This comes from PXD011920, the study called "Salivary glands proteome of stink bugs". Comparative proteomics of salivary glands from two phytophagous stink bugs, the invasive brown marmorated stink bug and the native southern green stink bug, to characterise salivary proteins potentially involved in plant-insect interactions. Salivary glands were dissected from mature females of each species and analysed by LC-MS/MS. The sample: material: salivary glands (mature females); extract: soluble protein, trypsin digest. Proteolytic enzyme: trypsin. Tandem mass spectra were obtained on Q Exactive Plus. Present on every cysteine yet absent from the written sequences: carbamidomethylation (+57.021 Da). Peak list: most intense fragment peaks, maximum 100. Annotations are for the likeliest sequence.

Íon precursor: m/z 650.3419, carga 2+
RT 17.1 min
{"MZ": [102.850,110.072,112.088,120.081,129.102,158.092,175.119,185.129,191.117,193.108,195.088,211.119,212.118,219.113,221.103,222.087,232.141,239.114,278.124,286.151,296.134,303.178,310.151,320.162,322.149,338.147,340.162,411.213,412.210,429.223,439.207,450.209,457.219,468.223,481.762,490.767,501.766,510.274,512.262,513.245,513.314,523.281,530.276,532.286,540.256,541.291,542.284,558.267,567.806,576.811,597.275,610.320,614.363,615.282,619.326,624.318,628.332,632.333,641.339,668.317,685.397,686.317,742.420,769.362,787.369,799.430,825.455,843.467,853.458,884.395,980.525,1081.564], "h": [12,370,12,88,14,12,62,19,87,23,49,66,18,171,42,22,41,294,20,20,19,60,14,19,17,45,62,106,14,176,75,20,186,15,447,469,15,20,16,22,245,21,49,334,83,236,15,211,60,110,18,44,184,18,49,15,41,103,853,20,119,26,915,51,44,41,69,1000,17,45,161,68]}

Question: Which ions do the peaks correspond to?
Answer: imm(H) (110.072) | imm(R-NH3) (112.088) | imm(F) (120.081) | y(1)-NH3 (158.092) | y(1) (175.119) | internal IA (185.129) | a(2) (191.117) | internal TH-CO (211.119) | b(2) (219.113) | internal TH-H2O (221.103) | y(2) (232.141) | internal TH (239.114) | internal HTG-H2O (278.124) | y(3)-NH3 (286.151) | internal HTG (296.134) | y(3) (303.178) | internal ATH (310.151) | b(3) (320.162) | internal THT-H2O (322.149) | internal THT (340.162) | a(4) (429.223) | b(4)-H2O (439.207) | b(4) (457.219) | y(10)-H2O(2+) (481.762) | y(10)(2+) (490.767) | y(5) (513.314) | a(5) (530.276) | y(11)-H2O(2+) (532.286) | b(5)-H2O (540.256) | y(11)(2+) (541.291) | b(5) (558.267) | y(12)-H2O(2+) (567.806) | y(12)(2+) (576.811) | b(6)-H2O (597.275) | y(6) (614.363) | b(6) (615.282) | precursor-H2O(2+) (641.339) | b(7)-H2O (668.317) | y(7) (685.397) | y(8) (742.420) | b(8)-H2O (769.362) | b(8) (787.369) | y(9)-H2O (825.455) | y(9) (843.467) | y(10) (980.525) | y(11) (1081.564)

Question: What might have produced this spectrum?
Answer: {"FATHTGATPIAGR": "99%"}